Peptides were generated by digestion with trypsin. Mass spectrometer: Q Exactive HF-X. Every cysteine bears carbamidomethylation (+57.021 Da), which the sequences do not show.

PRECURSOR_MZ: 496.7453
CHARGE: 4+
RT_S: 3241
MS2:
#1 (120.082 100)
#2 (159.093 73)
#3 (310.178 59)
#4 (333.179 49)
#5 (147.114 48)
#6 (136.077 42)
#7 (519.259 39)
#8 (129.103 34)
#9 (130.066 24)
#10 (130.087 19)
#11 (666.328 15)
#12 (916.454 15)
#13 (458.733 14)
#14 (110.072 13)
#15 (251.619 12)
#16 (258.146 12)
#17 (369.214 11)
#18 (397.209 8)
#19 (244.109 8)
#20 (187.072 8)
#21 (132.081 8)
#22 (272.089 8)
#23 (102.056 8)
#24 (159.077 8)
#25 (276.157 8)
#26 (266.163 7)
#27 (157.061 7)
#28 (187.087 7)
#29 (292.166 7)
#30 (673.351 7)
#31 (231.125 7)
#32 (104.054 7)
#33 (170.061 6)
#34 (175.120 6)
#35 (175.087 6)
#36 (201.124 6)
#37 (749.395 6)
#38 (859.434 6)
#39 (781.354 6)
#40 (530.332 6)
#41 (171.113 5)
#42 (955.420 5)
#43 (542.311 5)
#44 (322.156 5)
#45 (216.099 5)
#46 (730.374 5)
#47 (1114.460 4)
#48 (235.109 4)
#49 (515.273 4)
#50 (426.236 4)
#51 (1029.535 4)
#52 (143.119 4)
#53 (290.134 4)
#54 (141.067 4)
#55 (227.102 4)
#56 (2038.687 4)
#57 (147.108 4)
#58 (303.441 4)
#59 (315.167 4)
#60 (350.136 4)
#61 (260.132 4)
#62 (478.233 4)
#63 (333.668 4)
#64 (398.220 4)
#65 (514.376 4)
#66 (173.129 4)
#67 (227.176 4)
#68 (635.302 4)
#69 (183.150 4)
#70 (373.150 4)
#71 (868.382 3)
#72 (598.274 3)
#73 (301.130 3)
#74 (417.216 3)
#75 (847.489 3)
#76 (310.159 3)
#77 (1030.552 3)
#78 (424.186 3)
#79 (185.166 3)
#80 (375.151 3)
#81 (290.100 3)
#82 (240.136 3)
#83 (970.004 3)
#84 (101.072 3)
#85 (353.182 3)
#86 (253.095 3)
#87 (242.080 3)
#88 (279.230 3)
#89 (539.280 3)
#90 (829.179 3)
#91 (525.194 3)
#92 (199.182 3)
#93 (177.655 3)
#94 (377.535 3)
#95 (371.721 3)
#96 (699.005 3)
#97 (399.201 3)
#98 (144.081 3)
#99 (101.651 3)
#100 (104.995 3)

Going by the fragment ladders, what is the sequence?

Precursor neutral mass is 1982.952 Da (m/z 496.7453, charge state 4+).

In the y series, reading runs from the C-terminus and begins at water plus a proton (19.018):
y1 147.114: +128.096 = K
y2 276.157: +129.043 = E
y3 333.179: +57.022 = G
y4 519.259: +186.080 = W
y5 666.328: +147.069 = F
y6 781.354: +115.026 = D
y7 868.382: +87.028 = S
y8 955.420: +87.038 = S
From the last y ion to the whole peptide (MH+): 1028.54 = a gap (residues unknown)

In the b series, reading runs from the N-terminus and begins at a proton (1.007):
b2 266.163: +265.156 = a gap consistent with H + K
b4 542.311: +276.148 = a gap consistent with L/I + Y
b5 673.351: +131.040 = M
b6 859.434: +186.083 = W
b7 916.454: +57.020 = G
b8 1029.535: +113.081 = L/I

These steps get as far as [gap 265.156][gap 276.148]MWGLSSDFWGEK, leaving the gaps open. L stands for leucine or isoleucine, which have the same mass.

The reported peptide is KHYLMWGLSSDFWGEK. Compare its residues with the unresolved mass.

Gap 265.156 -> KH (265.154)
Gap 276.148 -> YL (276.147)
The peptide's calculated mass is 1982.935 Da.

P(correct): 99%
Labelled peaks:
102.056: Imm-E
104.054: Imm-M
110.072: Imm-H
120.082: Imm-F
129.103: y1-H2O
130.066: y2-NH3++
130.087: y1-NH3
136.077: Imm-Y
143.119: internal-GL-CO
147.114: y1
159.077: internal-GE-CO
159.093: Imm-W
171.113: internal-GL
173.129: internal-LS-CO
187.072: internal-GE
201.124: internal-LS
244.109: internal-WG
251.619: y4-NH3++
258.146: y2-H2O
260.132: y4++
266.163: b2
272.089: internal-SSD-H2O
276.157: y2
290.100: internal-SSD
301.130: internal-HY
315.167: y3-H2O
333.179: y3
333.668: y5++
350.136: internal-SDF
373.150: internal-WGE
375.151: internal-MWG
458.733: b7++
515.273: b8++
519.259: y4
542.311: b4
666.328: y5
673.351: b5
781.354: y6
859.434: b6
868.382: y7
916.454: b7
955.420: y8
1029.535: b8